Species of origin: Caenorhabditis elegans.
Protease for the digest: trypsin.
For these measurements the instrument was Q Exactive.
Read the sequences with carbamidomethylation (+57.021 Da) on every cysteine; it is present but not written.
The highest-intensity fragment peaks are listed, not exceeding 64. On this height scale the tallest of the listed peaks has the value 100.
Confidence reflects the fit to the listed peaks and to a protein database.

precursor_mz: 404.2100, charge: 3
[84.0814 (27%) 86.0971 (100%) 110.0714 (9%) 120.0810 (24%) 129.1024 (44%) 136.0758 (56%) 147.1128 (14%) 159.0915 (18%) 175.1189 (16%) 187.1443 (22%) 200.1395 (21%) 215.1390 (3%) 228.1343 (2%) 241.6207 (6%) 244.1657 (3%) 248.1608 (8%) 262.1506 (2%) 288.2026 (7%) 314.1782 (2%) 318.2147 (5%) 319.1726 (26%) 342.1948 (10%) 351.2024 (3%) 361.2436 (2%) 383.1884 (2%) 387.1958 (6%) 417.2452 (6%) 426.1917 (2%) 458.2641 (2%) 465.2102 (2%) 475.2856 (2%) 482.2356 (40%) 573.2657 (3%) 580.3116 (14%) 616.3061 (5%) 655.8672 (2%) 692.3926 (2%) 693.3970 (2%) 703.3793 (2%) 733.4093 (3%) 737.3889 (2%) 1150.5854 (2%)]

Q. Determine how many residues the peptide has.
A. 11 residues in total.

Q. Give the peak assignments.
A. 175.1189 y1+ +R, 262.1506 y2+ +S, 319.1726 y3+ +G, 482.2356 y4+ +Y, 241.6207 y4++, 200.1395 b2+ +AK, 616.3061 b6+, 465.2102 y4-NH3+, 84.0814 imm(K-NH3), 86.0971 imm(L/I), 120.0810 imm(F), 136.0758 imm(Y)

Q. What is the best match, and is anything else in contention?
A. AKFPDGIYGSR - 0.99

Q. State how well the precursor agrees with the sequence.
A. The computed m/z is 404.2120; the error is therefore -5.0 ppm.

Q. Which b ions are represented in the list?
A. b2 and b6.